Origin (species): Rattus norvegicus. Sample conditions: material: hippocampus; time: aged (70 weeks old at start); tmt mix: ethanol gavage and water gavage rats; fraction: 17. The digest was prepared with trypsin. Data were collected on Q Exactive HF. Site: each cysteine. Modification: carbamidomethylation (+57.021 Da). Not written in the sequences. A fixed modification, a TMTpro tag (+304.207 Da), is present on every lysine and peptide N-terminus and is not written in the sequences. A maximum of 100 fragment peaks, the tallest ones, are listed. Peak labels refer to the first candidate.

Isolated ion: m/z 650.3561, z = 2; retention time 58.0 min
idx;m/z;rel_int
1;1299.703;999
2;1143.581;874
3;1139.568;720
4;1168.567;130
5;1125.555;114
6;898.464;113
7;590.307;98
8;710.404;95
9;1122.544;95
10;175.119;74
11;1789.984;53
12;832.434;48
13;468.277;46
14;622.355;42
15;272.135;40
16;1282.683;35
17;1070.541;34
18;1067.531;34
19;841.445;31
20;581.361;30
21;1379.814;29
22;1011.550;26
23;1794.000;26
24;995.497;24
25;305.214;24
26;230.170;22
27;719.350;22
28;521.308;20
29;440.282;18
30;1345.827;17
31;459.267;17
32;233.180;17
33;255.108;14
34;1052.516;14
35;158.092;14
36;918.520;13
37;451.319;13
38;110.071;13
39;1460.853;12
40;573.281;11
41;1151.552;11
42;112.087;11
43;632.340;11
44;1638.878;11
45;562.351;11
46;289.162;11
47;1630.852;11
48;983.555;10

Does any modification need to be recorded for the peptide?
No, none to report.

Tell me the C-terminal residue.
Arginine (R)

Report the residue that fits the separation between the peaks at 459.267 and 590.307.
That is a gap of 131.040, so it matches methionine (M) (residue mass 131.040).

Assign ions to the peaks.
175.12 -> y1 | 289.16 -> y2 | 459.27 -> y4 | 590.31 -> y5 | 719.35 -> y6 | 832.43 -> y7 | 468.28 -> b1 | 581.36 -> b2 | 710.40 -> b3 | 841.45 -> b4 | 898.46 -> b5 | 1011.55 -> b6 | 158.09 -> y1-NH3 | 272.14 -> y2-NH3 | 573.28 -> y5-NH3 | 440.28 -> a1 | 983.56 -> a6 | 1299.70 -> p | 112.09 -> imm R-NH3 | 305.21 -> whole tag

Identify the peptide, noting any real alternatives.
YLEMGINR
Confidence: 99%

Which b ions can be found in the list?
b1, b2, b3, b4, b5 and b6.

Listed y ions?
y1, y2, y4, y5, y6 and y7.

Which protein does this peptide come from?
Protein piccolo (Pclo, Q9JKS6), residues 3746 to 3753.